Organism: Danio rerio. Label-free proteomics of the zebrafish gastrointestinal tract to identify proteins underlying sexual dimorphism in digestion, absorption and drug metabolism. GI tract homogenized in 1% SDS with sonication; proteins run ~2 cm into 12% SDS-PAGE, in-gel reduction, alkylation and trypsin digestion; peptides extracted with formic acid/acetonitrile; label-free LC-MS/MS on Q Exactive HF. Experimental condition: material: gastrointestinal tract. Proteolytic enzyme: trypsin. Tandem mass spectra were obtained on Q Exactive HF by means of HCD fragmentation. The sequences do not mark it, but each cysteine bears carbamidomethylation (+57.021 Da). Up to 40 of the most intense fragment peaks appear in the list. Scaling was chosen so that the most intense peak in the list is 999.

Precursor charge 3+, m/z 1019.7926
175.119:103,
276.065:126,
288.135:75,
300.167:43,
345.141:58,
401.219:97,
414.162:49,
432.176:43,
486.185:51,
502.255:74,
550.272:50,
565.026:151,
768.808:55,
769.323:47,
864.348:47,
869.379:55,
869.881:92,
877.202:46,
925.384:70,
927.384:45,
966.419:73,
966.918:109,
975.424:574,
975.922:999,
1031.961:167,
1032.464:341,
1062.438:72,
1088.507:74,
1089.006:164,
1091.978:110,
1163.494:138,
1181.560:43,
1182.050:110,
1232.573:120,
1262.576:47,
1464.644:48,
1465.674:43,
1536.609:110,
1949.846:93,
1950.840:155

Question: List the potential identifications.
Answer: TDQSYTWLIPDSADTTVTHTNCPYDR, very strong

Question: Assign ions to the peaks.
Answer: 175.119 y1; 550.272 y4; 925.384 y7; 1062.438 y8; 1163.494 y9; 1262.576 y10; 1464.644 y12; 869.379 y15++; 1949.846 y17; 975.424 y17++; 1031.961 y18++; 1088.507 y19++; 1181.560 y20++; 345.141 b3; 432.176 b4; 966.419 y17-H2O++; 966.918 y17-NH3++; 414.162 b4-H2O; 864.348 b7-H2O; 401.219 TWL internal; 486.185 PDSAD internal; 869.881 y15++ 13C; 975.922 y17++ 13C; 1032.464 y18++ 13C; 1089.006 y19++ 13C; 1950.840 y17 13C

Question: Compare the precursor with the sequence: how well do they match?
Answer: Against the calculated m/z of 1019.7892, the error is +3.3 ppm.

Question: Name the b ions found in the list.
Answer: b3 and b4.

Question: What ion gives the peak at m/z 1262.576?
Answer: The peak at m/z 1262.576 is y10: the last 10 residues (VTHTNCPYDR), charge 1+.